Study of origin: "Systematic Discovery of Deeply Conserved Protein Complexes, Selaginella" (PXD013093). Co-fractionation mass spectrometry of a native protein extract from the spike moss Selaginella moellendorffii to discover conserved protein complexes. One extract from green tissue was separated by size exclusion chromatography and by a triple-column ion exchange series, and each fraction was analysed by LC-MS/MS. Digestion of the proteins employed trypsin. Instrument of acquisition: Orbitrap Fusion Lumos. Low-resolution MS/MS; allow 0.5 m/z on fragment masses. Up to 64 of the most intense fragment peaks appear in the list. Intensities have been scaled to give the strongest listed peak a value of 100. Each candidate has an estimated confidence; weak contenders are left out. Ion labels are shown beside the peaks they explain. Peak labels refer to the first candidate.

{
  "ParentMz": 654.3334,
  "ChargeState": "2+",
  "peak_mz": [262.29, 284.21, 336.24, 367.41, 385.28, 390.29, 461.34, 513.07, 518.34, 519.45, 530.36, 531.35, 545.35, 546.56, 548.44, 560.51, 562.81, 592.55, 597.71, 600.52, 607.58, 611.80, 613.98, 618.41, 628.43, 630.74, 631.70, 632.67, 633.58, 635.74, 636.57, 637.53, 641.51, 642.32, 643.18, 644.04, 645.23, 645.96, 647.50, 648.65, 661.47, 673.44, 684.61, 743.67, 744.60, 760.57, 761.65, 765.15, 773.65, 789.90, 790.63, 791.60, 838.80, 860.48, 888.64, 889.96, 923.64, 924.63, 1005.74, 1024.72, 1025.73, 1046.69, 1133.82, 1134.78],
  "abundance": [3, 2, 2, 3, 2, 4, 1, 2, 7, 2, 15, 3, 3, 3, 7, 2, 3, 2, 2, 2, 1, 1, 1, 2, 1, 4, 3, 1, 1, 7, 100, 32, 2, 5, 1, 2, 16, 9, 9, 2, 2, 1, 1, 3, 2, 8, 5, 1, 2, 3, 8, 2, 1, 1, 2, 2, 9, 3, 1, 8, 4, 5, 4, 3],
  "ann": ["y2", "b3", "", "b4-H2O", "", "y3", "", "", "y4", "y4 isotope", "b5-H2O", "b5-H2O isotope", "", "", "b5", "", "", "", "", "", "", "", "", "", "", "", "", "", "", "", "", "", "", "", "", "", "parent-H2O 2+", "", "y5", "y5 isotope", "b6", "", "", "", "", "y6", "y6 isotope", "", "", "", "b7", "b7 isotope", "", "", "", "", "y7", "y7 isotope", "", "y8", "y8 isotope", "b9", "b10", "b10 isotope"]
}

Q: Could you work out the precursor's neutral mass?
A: 1306.652 Da, from (m/z − 1.00728) × 2.

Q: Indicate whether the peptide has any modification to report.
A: Yes, the peptide is modified: acetylation on the N-terminus.

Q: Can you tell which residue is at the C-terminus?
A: Residue: arginine (R).

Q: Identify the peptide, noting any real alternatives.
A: (+42.01)-AAVTYLEQQSR
Conf.: almost certain

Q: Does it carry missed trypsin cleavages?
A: None were missed.

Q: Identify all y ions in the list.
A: y2, y3, y4, y5, y6, y7 and y8.

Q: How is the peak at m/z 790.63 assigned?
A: The identity of the m/z 790.63 peak is b7: the first 7 residues (AAVTYLE), charge 1+.

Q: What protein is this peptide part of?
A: PCI domain-containing protein (SELMODRAFT_187248, D8TC07), residues 2 to 12; number of other genes with the same peptide: 1.